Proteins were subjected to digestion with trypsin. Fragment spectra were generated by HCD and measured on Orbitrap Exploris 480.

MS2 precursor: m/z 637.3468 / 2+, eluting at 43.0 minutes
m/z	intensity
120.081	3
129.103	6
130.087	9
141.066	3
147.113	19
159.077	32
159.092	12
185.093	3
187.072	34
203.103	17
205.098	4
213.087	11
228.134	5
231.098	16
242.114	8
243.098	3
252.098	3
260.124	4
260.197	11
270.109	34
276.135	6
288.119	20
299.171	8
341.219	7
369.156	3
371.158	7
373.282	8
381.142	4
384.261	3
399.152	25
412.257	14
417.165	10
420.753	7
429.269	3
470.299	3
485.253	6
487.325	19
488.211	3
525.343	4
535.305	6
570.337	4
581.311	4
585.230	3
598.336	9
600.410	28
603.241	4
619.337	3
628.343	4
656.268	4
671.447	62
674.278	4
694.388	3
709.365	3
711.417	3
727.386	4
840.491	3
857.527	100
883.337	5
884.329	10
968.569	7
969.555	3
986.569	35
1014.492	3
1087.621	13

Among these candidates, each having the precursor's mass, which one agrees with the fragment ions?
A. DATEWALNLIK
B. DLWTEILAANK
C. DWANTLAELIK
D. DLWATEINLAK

DATEWALNLIK, option A. The number of matched b and y ions is 16 for A, 1 for B, 4 for C and 1 for D.

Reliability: 0.99
Peak identities: {"y1-H2O+": 129.103, "y1-NH3+": 130.087, "y1+": 147.113, "a2+": 159.077, "W immonium": 159.092, "b2+": 187.072, "int. TE-CO": 203.103, "int. TE-H2O": 213.087, "int. LN": 228.134, "int. TE": 231.098, "a3+": 260.124, "y2+": 260.197, "b3-H2O+": 270.109, "b3+": 288.119, "int. ALN": 299.171, "int. LNL": 341.219, "y3+": 373.282, "b4-H2O+": 399.152, "int. ALNL": 412.257, "b4+": 417.165, "y7-NH3++": 420.753, "y7++": 429.269, "y4-NH3+": 470.299, "int. WALN": 485.253, "y4+": 487.325, "y9-H2O++": 535.305, "b5-H2O+": 585.230, "y5+": 600.410, "b5+": 603.241, "prec-H2O++": 628.343, "b6-H2O+": 656.268, "y6+": 671.447, "b6+": 674.278, "y7+": 857.527, "y8+": 986.569, "b9+": 1014.492, "y9+": 1087.621}